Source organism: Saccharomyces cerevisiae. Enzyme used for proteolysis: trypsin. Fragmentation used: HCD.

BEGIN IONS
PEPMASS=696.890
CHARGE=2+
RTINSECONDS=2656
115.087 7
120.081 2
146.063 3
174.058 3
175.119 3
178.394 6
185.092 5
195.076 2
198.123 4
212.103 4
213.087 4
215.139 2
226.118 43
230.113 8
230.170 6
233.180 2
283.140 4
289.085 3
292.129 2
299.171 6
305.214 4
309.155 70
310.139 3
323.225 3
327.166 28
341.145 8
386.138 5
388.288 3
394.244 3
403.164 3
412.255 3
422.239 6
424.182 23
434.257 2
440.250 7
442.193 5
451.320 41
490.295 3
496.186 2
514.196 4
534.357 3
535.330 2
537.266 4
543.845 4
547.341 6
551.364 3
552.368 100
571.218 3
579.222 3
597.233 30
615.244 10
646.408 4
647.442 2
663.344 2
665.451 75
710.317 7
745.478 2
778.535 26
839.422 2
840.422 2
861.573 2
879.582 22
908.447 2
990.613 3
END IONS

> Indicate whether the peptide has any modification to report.
Yep: acetylation on the N-terminus and a TMTpro tag on K9.

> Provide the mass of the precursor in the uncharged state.
1391.765 Da. Working: subtract the proton mass 1.00728 from the m/z, then multiply by 2.

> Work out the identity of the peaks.
  146.063 a1
  174.058 b1
  185.092 internal-DP-CO
  198.123 internal-PQ-CO
  212.103 internal-QT-H2O
  213.087 internal-DP
  215.139 internal-TL
  226.118 internal-PQ
  230.113 internal-QT
  289.085 b2
  305.214 tag ion
  309.155 internal-PQT-H2O
  327.166 internal-PQT
  341.145 internal-DPQ
  386.138 b3
  440.250 internal-PQTL
  442.193 internal-DPQT
  451.320 y1
  496.186 b4-H2O
  514.196 b4
  534.357 y2-H2O
  543.845 y7-H2O++
  552.368 y2
  597.233 b5-H2O
  615.244 b5
  647.442 y3-H2O
  665.451 y3
  710.317 b6-H2O
  778.535 y4
  861.573 y5-H2O
  879.582 y5
  990.613 y6-NH3

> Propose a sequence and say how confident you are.
(+42.01)-MDPQTLITK(+304.21) (firm)